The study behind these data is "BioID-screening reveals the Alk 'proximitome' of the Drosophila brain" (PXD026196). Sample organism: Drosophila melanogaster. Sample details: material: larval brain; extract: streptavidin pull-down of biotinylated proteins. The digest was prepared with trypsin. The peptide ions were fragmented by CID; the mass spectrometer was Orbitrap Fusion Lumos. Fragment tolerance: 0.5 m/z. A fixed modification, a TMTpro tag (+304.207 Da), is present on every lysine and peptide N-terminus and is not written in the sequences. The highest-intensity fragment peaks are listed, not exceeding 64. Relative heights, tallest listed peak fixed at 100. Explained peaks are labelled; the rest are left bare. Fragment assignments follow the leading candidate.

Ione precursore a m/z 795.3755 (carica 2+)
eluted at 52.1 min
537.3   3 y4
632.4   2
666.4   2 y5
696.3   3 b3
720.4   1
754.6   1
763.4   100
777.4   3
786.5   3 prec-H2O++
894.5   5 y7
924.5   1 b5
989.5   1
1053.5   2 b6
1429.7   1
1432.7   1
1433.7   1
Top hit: M[Oxidation]EDVEESFQR (90%)
Modifications: oxidation on M1; Monoisotopic mass: 1588.7364 Da; Mass error: +0.0 ppm; Bonds covered: 3 of 9; Protein: Pyruvate carboxylase (Pcb, Q0E9E2); Taxon: Drosophila melanogaster; Measured neutral mass: 1588.736 Da; Order taken from the database: M1-D3, V4-E5, S7-R10